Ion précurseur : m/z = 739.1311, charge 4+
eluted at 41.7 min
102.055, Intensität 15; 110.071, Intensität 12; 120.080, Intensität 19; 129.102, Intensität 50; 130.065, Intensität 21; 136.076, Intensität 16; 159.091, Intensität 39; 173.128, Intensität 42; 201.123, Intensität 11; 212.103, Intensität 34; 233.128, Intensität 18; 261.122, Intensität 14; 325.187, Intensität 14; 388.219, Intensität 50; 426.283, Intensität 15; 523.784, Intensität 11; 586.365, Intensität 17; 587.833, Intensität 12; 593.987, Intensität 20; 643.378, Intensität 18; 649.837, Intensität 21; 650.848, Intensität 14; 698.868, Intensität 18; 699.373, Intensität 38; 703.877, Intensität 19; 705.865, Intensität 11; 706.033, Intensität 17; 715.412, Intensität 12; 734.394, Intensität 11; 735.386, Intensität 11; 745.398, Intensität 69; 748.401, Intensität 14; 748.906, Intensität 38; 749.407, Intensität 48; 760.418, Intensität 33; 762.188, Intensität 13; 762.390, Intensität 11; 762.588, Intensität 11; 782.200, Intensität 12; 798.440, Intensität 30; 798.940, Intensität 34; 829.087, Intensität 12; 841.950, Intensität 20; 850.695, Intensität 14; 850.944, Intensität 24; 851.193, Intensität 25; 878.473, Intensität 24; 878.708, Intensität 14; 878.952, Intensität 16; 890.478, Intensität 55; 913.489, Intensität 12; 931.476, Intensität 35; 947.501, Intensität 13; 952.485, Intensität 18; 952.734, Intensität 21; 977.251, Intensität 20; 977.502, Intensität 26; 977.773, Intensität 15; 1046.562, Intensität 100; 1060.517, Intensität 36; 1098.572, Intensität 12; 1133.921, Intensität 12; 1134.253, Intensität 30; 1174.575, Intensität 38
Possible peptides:
* RLGVFGDWENPYLTMKPAYEANILR: 99%
Formula: C136H205N35O37S
Share of listed intensity explained: 41%
Cleavages seen: 13 of 24
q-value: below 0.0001
Precursor neutral mass: 2952.495 Da
Identified fragments: 586.365 y5 | 715.412 y6 | 878.473 y7 | 1046.562 y9 | 523.784 y9^2 | 587.833 y10^2 | 703.877 y12^2 | 760.418 y13^2 | 841.950 y14^2 | 890.478 y15^2 | 593.987 y15^3 | 947.501 y16^2 | 426.283 b4 | 745.398 b7 | 931.476 b8 | 1060.517 b9 | 1174.575 b10 | 734.394 internal PYLTMK | 102.055 E immonium | 120.080 F immonium | 136.076 Y immonium | 159.091 W immonium

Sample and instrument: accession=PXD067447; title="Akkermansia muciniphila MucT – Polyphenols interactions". Sample: Akkermansia muciniphila ATCC BAA-835. Recorded for this sample: strain: MucT (ATCC BAA-835); material: cells; medium: basal medium; treatment: vehicle control; time: 21 h. The digest was prepared with trypsin. Instrument and fragmentation method: Orbitrap Exploris 480, HCD.